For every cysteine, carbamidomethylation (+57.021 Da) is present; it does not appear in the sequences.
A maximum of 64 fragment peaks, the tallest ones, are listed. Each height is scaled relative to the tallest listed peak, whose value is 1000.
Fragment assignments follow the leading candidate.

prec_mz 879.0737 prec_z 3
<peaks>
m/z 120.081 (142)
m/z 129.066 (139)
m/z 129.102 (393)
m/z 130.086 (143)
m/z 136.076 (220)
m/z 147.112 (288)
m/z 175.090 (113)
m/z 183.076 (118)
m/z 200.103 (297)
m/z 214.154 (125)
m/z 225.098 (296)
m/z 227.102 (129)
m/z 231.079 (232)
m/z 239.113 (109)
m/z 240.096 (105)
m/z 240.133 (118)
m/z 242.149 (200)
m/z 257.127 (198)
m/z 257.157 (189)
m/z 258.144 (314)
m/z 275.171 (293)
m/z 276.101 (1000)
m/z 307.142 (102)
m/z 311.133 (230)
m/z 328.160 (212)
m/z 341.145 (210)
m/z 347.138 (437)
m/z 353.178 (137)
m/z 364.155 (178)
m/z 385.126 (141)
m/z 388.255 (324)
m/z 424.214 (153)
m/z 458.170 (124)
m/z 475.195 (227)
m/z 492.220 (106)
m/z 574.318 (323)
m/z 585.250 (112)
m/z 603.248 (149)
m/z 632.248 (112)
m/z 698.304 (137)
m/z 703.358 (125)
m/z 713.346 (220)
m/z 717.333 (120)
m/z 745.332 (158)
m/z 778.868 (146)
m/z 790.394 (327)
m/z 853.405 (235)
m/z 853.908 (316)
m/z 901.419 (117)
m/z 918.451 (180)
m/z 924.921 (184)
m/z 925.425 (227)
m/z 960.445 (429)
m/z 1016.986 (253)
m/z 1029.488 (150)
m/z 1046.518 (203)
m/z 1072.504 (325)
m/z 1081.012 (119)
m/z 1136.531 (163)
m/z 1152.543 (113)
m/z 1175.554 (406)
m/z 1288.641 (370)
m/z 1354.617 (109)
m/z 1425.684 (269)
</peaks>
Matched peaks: y1 147.11, y2 275.17, y3 388.26, y5 574.32, y6 703.36, y7 790.39, y8 918.45, y9 1046.52, y10 1175.55, y11 1288.64, y12 1425.68, y12²⁺ 713.35, y13²⁺ 778.87, y15²⁺ 924.92, y16²⁺ 960.45, y17²⁺ 1016.99, y18²⁺ 1081.01, b3 276.10, b4 347.14, b5 475.20, b6 603.25, y1-H2O 129.10, y1-NH3 130.09, y2-NH3 258.14, y8-NH3 901.42, y9-NH3 1029.49, y18-NH3²⁺ 1072.50, y19-NH3²⁺ 1136.53, b5-NH3 458.17, b6-H2O 585.25, int AQ 200.10, int QI-CO 214.15, int QI 242.15, int AQQ 328.16, imm Y 136.08, y15²⁺ M+1 925.43
Interpretation: SGMAQQIAYEMHLEQQSEGELQK
Estimated probability: 99%
Mods: none
Chemical formula: C110H175N31O40S2
Error: -2.3 ppm
Bonds covered: 18 of 22
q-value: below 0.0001
Protein match: Ral GTPase-activating protein subunit beta (Ralgapb, Q8BQZ4)
Location: 1053-1075
Measured neutral mass: 2634.199 Da

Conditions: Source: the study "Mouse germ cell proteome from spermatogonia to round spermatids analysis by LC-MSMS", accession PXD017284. Source organism: Mus musculus. Experimental condition: material: male germ cells; time: round spermatids; fraction: fraction 1. The enzyme used for digestion was trypsin. MS/MS on Q Exactive HF, fragmentation by HCD.